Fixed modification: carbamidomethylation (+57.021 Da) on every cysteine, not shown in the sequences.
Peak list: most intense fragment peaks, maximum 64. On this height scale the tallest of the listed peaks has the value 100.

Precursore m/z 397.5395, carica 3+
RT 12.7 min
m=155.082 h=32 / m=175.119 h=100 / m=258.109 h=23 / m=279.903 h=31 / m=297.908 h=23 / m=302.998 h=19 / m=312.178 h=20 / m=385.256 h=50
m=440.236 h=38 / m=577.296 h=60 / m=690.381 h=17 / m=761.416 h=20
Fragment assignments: [(175.12, "y1 +R"), (312.18, "y2 +H"), (440.24, "y3 +Q"), (577.30, "y4 +H"), (690.38, "y5 +L"), (761.42, "y6 +A"), (155.08, "b2 +GP")]
Best hit: GPSSTALHQHR 99%
Modifications: none | Chemical formula: C49H79N19O16 | Calculated mass: 1189.5952 Da | Cleavages seen: 7 of 10 | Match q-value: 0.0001 | Species: Equus caballus | Measured neutral mass: 1189.597 Da

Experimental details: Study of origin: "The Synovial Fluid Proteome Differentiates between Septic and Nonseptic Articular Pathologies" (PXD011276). Origin (species): Equus caballus. Sample details: material: synovial fluid; health: healthy; collection: post mortem, abattoir; extract: ProteoMiner low-abundance protein enrichment, on-bead tryptic digest. Peptides were generated by digestion with trypsin. Instrument for these spectra: Q Exactive.